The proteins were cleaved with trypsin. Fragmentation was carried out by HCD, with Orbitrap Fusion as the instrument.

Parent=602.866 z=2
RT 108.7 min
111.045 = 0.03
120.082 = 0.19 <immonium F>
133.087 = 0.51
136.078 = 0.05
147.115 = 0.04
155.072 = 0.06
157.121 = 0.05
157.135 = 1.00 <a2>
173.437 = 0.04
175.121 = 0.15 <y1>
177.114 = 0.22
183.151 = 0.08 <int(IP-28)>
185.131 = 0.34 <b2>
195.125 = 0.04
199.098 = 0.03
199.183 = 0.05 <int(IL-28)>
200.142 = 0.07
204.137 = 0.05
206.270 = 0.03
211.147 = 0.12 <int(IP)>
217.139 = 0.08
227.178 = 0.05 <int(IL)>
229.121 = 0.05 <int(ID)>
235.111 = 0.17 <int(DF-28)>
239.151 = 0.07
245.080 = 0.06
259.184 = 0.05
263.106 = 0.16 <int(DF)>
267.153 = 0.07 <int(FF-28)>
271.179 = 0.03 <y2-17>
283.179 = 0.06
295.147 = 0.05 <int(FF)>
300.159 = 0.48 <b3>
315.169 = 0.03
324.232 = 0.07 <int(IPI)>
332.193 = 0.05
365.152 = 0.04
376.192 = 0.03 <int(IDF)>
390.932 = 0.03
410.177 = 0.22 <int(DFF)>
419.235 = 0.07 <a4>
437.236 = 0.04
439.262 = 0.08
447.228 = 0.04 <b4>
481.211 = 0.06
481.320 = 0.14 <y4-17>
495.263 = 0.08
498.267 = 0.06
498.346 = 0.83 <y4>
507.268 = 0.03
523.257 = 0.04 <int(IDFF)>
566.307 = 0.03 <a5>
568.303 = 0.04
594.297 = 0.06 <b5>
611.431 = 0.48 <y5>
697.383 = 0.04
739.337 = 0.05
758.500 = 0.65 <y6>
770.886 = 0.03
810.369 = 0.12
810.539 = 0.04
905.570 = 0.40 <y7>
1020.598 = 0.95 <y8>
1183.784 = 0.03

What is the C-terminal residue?
Arginine, symbol R.

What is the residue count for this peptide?
10 amino acid residues.

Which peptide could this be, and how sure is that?
AIDFFIPILR
Confidence in the match: 0.99

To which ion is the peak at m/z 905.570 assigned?
The ion y7 accounts for m/z 905.570: the last 7 residues (FFIPILR), charge 1+.

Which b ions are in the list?
b2, b3, b4 and b5.